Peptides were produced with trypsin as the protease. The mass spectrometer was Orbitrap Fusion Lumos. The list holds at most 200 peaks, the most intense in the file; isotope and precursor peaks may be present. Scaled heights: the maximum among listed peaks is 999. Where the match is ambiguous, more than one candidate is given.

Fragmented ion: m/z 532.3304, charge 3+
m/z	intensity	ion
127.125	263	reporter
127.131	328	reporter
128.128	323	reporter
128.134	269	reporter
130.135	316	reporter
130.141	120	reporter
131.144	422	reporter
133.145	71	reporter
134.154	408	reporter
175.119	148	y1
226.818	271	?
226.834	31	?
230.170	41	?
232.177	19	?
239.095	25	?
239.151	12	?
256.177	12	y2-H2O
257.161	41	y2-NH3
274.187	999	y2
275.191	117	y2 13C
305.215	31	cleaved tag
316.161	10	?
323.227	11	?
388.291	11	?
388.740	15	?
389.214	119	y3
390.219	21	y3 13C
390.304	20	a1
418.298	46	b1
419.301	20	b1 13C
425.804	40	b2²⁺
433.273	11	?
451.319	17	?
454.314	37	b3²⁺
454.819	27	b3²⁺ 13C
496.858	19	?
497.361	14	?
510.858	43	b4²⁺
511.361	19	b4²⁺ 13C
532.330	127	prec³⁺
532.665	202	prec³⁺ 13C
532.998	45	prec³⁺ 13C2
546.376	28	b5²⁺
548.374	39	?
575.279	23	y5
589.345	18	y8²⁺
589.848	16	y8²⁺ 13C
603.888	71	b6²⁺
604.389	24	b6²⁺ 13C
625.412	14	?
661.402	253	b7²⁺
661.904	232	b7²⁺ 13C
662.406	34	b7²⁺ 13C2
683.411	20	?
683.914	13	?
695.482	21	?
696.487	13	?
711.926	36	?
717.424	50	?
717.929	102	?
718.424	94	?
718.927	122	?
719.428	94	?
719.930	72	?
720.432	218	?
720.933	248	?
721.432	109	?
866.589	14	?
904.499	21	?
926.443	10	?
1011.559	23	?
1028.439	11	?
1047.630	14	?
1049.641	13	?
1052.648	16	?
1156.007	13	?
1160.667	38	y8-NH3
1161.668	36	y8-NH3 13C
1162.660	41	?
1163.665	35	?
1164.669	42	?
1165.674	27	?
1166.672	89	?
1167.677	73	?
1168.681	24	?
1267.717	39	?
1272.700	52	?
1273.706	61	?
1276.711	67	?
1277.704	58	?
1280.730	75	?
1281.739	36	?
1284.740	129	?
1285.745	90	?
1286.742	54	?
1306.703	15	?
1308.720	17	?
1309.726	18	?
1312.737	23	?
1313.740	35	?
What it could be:
  [TMTpro]-LK[TMTpro]GIADDVR (prob. 99%)
Modifications: a TMTpro tag on the N-terminus and a TMTpro tag on K2; Theoretical neutral mass: 1593.9699 Da; Bond coverage: 8 of 8; Precursor neutral mass: 1593.969 Da